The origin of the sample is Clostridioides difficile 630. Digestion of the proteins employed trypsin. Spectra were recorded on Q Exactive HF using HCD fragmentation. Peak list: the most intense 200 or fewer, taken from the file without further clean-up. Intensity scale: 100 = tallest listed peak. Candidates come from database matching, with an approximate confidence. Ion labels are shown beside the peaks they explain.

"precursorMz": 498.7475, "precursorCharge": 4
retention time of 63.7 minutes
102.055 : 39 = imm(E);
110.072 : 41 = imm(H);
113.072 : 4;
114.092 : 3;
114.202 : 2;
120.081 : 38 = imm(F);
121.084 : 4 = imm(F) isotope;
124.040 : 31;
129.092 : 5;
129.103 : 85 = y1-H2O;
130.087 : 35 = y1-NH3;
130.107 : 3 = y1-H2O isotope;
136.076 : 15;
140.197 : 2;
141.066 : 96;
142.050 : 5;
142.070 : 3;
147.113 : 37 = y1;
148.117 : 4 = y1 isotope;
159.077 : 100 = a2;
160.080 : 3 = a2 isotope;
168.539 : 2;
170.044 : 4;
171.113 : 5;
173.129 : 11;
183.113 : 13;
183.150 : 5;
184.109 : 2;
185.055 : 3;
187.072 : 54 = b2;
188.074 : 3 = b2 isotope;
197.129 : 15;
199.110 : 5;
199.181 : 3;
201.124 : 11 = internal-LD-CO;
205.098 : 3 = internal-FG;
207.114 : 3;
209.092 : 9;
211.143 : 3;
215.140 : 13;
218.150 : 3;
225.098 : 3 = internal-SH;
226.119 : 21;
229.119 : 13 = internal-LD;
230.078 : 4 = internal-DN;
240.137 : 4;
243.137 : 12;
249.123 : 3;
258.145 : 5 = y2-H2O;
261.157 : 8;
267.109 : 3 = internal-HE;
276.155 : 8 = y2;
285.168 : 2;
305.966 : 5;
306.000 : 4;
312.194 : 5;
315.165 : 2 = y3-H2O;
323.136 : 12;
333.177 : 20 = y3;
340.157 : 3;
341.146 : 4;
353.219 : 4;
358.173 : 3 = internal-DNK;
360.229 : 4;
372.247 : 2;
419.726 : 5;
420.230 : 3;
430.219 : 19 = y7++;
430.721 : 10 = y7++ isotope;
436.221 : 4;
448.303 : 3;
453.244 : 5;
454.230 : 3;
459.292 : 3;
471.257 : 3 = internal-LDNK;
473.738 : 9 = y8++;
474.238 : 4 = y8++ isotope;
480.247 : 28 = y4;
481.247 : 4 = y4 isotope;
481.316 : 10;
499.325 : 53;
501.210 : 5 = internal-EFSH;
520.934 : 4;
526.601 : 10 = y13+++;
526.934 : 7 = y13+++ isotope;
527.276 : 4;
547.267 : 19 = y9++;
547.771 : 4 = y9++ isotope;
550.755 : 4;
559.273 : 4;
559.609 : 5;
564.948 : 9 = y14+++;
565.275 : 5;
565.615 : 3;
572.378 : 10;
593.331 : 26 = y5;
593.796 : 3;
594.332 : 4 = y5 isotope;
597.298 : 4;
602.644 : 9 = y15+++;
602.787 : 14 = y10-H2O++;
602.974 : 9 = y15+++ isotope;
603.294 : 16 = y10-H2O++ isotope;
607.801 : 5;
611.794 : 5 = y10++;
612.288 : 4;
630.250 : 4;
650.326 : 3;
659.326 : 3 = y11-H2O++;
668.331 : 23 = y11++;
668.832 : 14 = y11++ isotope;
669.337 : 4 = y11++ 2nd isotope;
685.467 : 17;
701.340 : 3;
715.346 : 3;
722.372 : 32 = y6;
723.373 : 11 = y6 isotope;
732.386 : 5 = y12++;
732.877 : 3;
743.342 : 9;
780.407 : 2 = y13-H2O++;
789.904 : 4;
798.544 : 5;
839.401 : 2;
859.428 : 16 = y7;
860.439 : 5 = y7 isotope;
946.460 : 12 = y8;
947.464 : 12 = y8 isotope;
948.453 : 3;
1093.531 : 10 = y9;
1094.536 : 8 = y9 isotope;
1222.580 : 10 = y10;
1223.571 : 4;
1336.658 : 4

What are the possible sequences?
1) GELDNKLEFSHEIFGEK (99%)
Likely also present: TPIILVVNK, 2+, precursor 498.83. Ions: 199.110 b2, 261.157 y2, 312.194 b3, 459.292 y4, 572.378 y5, 798.544 y7